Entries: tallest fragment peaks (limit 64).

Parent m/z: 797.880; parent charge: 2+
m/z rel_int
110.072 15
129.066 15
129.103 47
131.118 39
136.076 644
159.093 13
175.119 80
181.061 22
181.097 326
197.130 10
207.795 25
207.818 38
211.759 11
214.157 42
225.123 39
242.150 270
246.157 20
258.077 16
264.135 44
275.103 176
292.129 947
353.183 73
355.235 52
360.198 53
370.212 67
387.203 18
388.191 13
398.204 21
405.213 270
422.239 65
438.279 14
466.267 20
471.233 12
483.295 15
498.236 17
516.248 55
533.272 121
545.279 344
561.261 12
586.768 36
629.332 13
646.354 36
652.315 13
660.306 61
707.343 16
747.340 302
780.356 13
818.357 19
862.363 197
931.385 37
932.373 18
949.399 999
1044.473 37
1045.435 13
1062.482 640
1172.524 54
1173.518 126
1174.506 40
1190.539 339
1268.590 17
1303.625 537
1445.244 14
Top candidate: YQLQISDSDGQNAR
Reliability: 0.99
Calculated monoisotopic mass: 1593.7383 Da | Matched intensity: 88% | Bonds covered: 11 of 13 | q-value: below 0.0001 | Precursor neutral mass: 1593.745 Da
Marked peaks:
m/z 949.399: y9
m/z 292.129: b2
m/z 136.076: imm(Y)
m/z 1062.482: y10
m/z 1303.625: y12
m/z 545.279: y5
m/z 1190.539: y11
m/z 747.340: y7
m/z 405.213: b3
m/z 242.150: internal-QL
m/z 862.363: y8
m/z 275.103: b2-NH3
m/z 1173.518: y11-NH3
m/z 533.272: b4
m/z 175.119: y1
m/z 370.212: internal-QLQ
m/z 660.306: y6
m/z 516.248: b4-NH3
m/z 1172.524: y11-H2O
m/z 360.198: y3
m/z 355.235: internal-LQI
m/z 264.135: a2
m/z 214.157: internal-QL-CO
m/z 931.385: y9-H2O
m/z 1044.473: y10-H2O
m/z 586.768: y11-H2O^2
m/z 646.354: b5
m/z 246.157: y2
m/z 387.203: b3-H2O
m/z 932.373: y9-NH3
m/z 707.343: y13-H2O^2
m/z 483.295: internal-QLQI
m/z 629.332: b5-NH3
m/z 652.315: y12^2
m/z 388.191: b3-NH3
m/z 471.233: y4-NH3

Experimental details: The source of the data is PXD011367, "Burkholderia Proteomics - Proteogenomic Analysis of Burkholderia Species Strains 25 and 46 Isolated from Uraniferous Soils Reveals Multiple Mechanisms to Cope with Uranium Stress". Sampled organism(s): Burkholderia sp. H5.7(2011). The sample: strain: SRS-46; genome: SAMN08567954; material: cells; treatment: untreated (no uranium); dose: 0 µM uranium; time: 1 day; medium: 4 M medium with 0.04% yeast extract. enzyme=trypsin. Mass spectrometer: Q Exactive.